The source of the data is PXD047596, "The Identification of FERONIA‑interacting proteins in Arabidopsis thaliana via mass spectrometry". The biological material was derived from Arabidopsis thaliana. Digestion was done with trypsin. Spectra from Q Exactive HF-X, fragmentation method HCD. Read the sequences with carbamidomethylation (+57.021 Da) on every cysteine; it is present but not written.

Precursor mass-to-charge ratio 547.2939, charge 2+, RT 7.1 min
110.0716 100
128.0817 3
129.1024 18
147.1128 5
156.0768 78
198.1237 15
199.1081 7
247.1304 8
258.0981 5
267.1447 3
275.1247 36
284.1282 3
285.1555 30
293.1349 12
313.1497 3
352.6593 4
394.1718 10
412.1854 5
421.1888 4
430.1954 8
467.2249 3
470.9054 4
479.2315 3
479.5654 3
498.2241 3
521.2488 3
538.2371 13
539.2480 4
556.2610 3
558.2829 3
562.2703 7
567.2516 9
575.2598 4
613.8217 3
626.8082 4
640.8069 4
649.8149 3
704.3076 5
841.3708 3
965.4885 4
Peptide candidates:
#1 KSTQSASASVK [60%]
Measured neutral mass: 1092.573 Da
Identified fragments:
m/z 129.1024: y_1-18
m/z 147.1128: y_1
m/z 198.1237: b_2-18
m/z 199.1081: b_2-17
m/z 965.4885: y_10